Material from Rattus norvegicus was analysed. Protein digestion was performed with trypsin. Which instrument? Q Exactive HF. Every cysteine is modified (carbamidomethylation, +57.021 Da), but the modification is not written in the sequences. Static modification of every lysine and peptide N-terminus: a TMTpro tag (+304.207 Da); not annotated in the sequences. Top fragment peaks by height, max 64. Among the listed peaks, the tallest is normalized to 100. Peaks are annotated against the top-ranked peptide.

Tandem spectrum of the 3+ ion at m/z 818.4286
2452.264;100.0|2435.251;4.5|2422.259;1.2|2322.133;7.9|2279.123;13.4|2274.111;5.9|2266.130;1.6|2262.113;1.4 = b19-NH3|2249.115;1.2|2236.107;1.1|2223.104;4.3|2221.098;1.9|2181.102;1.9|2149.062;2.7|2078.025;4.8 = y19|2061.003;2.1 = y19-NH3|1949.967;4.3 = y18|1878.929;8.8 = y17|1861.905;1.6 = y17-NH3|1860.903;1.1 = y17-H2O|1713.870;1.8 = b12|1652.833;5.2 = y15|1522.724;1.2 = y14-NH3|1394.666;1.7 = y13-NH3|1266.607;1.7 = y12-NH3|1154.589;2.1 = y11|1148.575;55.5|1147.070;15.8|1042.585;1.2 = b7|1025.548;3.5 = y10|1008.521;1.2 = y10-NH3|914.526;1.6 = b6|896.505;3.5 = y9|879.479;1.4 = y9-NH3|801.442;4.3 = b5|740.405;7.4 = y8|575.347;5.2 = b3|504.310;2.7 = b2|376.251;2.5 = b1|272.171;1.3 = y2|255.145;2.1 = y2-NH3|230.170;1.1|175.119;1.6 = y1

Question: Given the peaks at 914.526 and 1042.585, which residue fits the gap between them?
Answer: Between the peaks lies a gap of 128.059, matching glutamine (Q), for which the residue mass is 128.059.

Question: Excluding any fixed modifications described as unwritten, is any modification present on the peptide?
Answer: No modifications to list.

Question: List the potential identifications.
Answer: AQAPELQQEEERPGAVGSPR
Probability correct: 99%

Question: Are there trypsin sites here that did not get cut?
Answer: Zero missed sites.